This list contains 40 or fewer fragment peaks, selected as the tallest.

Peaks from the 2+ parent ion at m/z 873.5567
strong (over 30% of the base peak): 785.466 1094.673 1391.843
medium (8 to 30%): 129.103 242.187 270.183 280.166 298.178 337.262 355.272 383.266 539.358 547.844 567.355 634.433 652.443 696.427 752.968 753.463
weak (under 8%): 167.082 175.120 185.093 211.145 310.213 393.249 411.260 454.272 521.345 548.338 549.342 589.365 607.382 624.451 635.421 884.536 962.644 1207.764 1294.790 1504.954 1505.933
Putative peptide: LKLPSIPLVPVSAQKR (confidence 99%)
Mods: none
Explained intensity: 79%
Organism: Homo sapiens
Neutral mass: 1745.099 Da
Order taken from the database: L1-K2, P7-L8, P10-K15
Annotation:
- internal PS-18, 167.08
- y1, 175.12
- internal PS, 185.09
- internal LP, 211.15
- b2, 242.19
- internal LPS-18, 280.17
- internal LPS, 298.18
- internal PLV, 310.21
- b3-18, 337.26
- b3, 355.27
- internal LPSI, 411.26
- b5-18, 521.35
- b5, 539.36
- y10^2, 547.84
- internal PSIPLV, 607.38
- a6, 624.45
- b6-18, 634.43
- b6-17, 635.42
- b6, 652.44
- y13^2, 696.43
- y14^2, 752.97
- y7, 785.47
- y8, 884.54
- y10, 1094.67
- y11, 1207.76
- y12, 1294.79
- y13, 1391.84

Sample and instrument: The sample was prepared from Homo sapiens. The enzyme used for digestion was trypsin. Ion dissociation was performed by HCD.